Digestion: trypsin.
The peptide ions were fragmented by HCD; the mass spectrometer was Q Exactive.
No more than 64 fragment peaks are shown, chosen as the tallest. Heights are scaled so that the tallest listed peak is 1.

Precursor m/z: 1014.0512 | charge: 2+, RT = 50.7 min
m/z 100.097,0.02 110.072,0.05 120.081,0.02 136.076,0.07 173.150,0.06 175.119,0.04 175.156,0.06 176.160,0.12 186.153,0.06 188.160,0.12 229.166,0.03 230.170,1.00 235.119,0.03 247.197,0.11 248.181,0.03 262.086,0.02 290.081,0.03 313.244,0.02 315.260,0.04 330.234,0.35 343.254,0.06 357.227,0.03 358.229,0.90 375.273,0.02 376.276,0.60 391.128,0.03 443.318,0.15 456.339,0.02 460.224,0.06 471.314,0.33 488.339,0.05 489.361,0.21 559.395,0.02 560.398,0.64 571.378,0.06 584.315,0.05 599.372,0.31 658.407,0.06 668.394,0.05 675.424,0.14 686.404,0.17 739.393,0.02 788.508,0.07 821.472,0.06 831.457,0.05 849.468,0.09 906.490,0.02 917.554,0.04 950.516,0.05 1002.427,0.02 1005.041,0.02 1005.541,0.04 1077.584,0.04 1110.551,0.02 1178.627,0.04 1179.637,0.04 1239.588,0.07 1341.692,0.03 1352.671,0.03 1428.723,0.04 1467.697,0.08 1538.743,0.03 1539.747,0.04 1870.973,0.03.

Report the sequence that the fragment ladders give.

Precursor m/z 1014.0512 at 2+ works out to 2026.088 Da neutral mass.

y series, read from the C-terminus, starting from water plus a proton (19.018):
y1 376.276: +357.258 = K(+229.16)
y2 489.361: +113.085 = L/I
y3 560.398: +71.037 = A
y4 675.424: +115.026 = D
y5 788.508: +113.084 = L/I
y6 917.554: +129.046 = E
y7 1077.584: +160.030 = C(+57.02)
y8 1178.627: +101.043 = T
y9 1341.692: +163.065 = Y
y10 1428.723: +87.031 = S
Subtract the last y ion from the whole peptide (MH+): 598.37 = a gap that this step does not resolve

Here is the b series, read from the N-terminus and starting from a proton (1.007):
b1 358.229: +357.222 = Q with the terminal +229.16
b2 471.314: +113.085 = L/I
b3 599.372: +128.058 = Q
b4 686.404: +87.032 = S
b5 849.468: +163.064 = Y
b6 950.516: +101.048 = T
b7 1110.551: +160.035 = C(+57.02)
b8 1239.588: +129.037 = E
b9 1352.671: +113.083 = L/I
b10 1467.697: +115.026 = D
b11 1538.743: +71.046 = A
Whole peptide (MH+, less water) minus the last b ion: 470.34 = a gap that could be K(+229.16) + L/I

The sequence assigned to this spectrum is [TMT6plex]-QIQSYTC[Carbamidomethyl]EIDALK[TMT6plex], and its computed mass is 2026.081 Da. The masses do not tell L from I, so that choice is not read from the ladders.

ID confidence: very strong, 99%
Peak assignments: 376.276 = y(1) +K[TMT6plex] | 489.361 = y(2) +L | 560.398 = y(3) +A | 675.424 = y(4) +D | 788.508 = y(5) +I | 917.554 = y(6) +E | 1077.584 = y(7) +C[Carbamidomethyl] | 1178.627 = y(8) +T | 1341.692 = y(9) +Y | 1428.723 = y(10) +S | 358.229 = b(1) +[TMT6plex]-Q | 471.314 = b(2) +I | 599.372 = b(3) +Q | 686.404 = b(4) +S | 849.468 = b(5) +Y | 950.516 = b(6) +T | 1110.551 = b(7) +C[Carbamidomethyl] | 1239.588 = b(8) +E | 1352.671 = b(9) +I | 1467.697 = b(10) +D | 1538.743 = b(11) +A | 1539.747 = y(11)-NH3 | 668.394 = b(4)-H2O | 831.457 = b(5)-H2O | 330.234 = a(1) | 443.318 = a(2) | 571.378 = a(3) | 658.407 = a(4) | 821.472 = a(5) | 1005.041 = precursor-H2O++ | 1005.541 = precursor-NH3++ | 262.086 = TC[Carbamidomethyl] internal | 290.081 = C[Carbamidomethyl]E internal | 391.128 = TC[Carbamidomethyl]E internal | 136.076 = immonium Y | 230.170 = intact tag | 1179.637 = y(8) 13C